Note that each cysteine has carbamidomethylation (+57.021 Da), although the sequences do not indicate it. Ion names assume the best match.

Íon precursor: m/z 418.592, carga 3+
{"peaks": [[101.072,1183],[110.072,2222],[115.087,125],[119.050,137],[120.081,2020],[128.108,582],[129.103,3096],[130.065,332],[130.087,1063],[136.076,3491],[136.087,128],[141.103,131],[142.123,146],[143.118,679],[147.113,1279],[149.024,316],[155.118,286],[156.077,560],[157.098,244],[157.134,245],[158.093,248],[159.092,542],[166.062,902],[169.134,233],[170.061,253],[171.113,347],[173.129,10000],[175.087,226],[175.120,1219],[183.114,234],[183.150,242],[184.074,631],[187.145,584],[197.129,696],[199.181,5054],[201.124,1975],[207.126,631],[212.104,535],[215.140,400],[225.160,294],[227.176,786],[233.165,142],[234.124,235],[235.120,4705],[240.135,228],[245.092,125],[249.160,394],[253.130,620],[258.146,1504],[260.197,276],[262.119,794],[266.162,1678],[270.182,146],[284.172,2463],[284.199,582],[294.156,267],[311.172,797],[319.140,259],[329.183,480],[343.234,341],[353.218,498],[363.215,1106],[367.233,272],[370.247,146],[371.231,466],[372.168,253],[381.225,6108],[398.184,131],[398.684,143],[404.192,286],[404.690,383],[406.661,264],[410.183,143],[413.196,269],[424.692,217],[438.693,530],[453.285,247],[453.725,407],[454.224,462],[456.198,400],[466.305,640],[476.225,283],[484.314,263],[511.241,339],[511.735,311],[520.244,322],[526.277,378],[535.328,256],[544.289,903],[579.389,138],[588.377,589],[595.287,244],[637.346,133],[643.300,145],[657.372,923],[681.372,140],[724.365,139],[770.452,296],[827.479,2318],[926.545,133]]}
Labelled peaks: 147.113: y1, 284.172: y2, 381.225: y3, 544.289: y4, 657.372: y5, 770.452: y6, 827.479: y7, 926.545: y8, 227.176: b2, 484.314: b5, 129.103: y1-H2O, 130.087: y1-NH3, 266.162: y2-H2O, 363.215: y3-H2O, 526.277: y4-H2O, 466.305: b5-H2O, 579.389: b6-H2O, 199.181: a2, 240.135: TVG-H2O internal, 258.146: TVG internal, 270.182: VGL internal, 284.199: GLL internal, 371.231: ITVG internal, 398.184: YPH internal, 110.072: imm H, 136.076: imm Y
Best candidate: LITVGLLYPHK
Reliability: confident, 99%
PTMs: none
Monoisotopic mass: 1252.7543 Da
Share of listed intensity explained: 46%
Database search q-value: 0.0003
Measured neutral mass: 1252.754 Da
Residues the ladder does not order: none

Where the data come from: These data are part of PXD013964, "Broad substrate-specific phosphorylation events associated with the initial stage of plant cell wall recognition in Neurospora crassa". Taxon: Neurospora crassa. Sample details: strain: FGSC 2489; genotype: wild type; medium: Vogel's salts, pre-grown on 2% sucrose; treatment: cellobiose; dose: 0.5%; time: 2 minute. Cleaved with trypsin. Source instrument: Q Exactive.